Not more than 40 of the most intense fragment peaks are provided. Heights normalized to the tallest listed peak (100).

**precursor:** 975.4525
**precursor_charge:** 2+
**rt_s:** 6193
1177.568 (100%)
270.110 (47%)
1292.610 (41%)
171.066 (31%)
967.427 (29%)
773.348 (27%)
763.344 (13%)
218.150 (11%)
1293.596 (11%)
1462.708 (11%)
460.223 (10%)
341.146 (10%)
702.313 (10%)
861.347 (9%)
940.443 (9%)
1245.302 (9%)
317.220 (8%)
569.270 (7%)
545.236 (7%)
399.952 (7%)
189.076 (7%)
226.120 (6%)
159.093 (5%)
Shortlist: {"APGDFGLDPLGFC(cam)NGDVAK": 0.99}
Bonds covered: 10 of 18; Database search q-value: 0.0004; Residues the ladder does not order: A1-G3, P9-L10, G11-F12, C13-D16, A18-K19
Fragment ions: 1177.57 [y11], 270.11 [int. PGD], 1292.61 [y12], 967.43 [y9], 773.35 [b8], 763.34 [y7], 218.15 [y2], 1462.71 [y14], 341.15 [b4], 317.22 [y3], 545.24 [b6], 226.12 [b3]

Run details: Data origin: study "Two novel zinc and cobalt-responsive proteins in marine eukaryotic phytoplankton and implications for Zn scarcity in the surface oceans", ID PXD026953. Experimental condition: organism: Thalassiosira pseudonana; strain: CCMP1335; material: whole cells; treatment: cobalt added (no zinc); time: log phase; medium: EDTA-buffered trace metal seawater medium. Cleavage enzyme: trypsin. The measurements were made on Q Exactive.